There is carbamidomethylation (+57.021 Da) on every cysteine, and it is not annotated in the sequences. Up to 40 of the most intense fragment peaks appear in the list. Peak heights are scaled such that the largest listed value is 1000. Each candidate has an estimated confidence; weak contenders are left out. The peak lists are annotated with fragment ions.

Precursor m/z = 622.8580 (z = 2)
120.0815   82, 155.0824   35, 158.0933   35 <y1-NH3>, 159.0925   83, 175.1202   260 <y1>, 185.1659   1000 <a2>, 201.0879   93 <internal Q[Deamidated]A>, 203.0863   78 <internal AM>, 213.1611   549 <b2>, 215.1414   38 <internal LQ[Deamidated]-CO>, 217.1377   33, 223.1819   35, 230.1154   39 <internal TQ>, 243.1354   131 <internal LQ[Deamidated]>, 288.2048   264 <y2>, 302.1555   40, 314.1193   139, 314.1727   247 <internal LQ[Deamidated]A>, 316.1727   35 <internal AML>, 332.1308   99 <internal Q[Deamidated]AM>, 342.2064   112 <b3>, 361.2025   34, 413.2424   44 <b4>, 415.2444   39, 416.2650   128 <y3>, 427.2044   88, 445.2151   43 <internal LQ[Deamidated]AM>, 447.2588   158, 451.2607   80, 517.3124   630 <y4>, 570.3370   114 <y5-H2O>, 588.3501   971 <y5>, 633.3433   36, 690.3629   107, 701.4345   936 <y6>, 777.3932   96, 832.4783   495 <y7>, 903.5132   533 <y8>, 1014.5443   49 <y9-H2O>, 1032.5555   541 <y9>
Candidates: {"VLQ[Deamidated]AMLATQLR": "99%"}
Error: +4.5 ppm
Matched intensity: 87%
Backbone bonds with an ion: 9 of 10
Protein match: Glypican-1 (GPC1, P35052)
Organism: Homo sapiens
Residues whose order the peaks leave open: V1-L2

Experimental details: The sample under study is from Homo sapiens. Protease used: trypsin. These are HCD spectra.